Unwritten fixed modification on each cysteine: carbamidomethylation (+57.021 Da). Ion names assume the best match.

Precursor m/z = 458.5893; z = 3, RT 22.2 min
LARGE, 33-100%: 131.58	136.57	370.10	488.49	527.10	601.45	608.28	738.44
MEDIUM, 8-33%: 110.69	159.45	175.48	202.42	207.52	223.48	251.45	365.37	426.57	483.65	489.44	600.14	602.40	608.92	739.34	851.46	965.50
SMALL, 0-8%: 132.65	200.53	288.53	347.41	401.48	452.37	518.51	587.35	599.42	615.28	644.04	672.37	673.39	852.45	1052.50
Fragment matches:
y3 401.48
y4 488.49
y5 601.45
y6 738.44
y6 2+ 370.10
y7 851.46
y7 2+ 426.57
y8 965.50
y8 2+ 483.65
y9 1052.50
y9 2+ 527.10
y10 2+ 608.28
y11 2+ 644.04
y10-H2O 2+ 599.42
y4 iso1 489.44
y5 iso1 602.40
y6 iso1 739.34
y7 iso1 852.45
ID: SAYSNLHLSLLR
ID confidence: 99%
PTMs: none
Calculated mass: 1372.7463 Da
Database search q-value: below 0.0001
Source protein: Integrator complex subunit 15 (IntS15, Q9VPF9)
Position in protein: 268-279
Taxon: Drosophila melanogaster
Stretches of unproven order: L10-R12

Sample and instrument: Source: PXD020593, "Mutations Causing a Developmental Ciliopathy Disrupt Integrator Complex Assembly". Species in the dataset: Drosophila melanogaster and Homo sapiens. Sample details: strain: S2. Protease: trypsin. Measurements were performed with Orbitrap Fusion as the instrument. MS2 resolution: low (0.5 m/z tolerance).